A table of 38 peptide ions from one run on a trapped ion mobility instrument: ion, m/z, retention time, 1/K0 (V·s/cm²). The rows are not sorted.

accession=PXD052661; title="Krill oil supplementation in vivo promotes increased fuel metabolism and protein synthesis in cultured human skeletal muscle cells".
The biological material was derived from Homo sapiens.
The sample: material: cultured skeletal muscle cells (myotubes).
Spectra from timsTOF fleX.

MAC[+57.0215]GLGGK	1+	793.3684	8.5	1.183
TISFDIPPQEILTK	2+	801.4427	42.8	0.939
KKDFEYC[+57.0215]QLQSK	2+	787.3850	10.4	0.931
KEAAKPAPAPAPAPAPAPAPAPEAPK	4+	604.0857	15.4	0.893
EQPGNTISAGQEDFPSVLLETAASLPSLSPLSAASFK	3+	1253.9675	64.1	1.058
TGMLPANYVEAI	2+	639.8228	44.6	0.884
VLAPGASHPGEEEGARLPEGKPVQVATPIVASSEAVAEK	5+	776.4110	28.6	0.946
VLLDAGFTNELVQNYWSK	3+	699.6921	51.5	0.862
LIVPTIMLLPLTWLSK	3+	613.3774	65.5	0.866
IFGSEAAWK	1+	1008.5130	23.0	1.272
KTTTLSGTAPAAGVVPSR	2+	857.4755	17.1	1.001
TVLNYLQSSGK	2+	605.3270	23.8	0.863
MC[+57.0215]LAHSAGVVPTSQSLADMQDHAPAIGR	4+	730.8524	30.4	0.934
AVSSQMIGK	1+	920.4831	10.8	1.263
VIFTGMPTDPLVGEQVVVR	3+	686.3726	46.6	0.866
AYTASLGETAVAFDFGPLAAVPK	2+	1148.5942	54.5	1.163
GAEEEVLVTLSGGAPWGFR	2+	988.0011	52.9	1.044
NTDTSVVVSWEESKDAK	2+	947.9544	21.5	1.130
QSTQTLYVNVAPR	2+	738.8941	22.9	0.943
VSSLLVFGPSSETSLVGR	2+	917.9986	42.8	1.018
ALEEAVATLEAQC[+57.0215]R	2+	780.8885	29.5	1.008
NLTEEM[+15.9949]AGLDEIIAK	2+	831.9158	33.3	0.967
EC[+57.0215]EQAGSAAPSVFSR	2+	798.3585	19.0	0.922
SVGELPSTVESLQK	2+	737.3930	26.6	0.893
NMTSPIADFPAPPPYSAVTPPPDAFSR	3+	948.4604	49.3	0.913
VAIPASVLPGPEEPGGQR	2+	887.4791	32.1	0.981
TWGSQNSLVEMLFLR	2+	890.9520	56.4	1.001
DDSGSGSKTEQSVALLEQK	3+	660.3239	20.0	0.859
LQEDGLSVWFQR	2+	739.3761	38.7	0.921
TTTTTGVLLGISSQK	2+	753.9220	27.7	1.003
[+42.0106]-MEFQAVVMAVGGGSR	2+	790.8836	57.3	1.012
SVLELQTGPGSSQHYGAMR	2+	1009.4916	22.6	1.073
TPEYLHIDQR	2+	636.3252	17.0	0.879
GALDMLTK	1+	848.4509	25.1	1.219
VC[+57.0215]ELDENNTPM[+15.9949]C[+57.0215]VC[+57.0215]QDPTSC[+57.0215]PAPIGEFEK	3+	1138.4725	31.8	1.007
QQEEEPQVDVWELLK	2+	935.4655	47.8	1.047
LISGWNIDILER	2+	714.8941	45.9	0.903
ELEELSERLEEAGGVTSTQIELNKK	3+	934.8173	34.0	1.049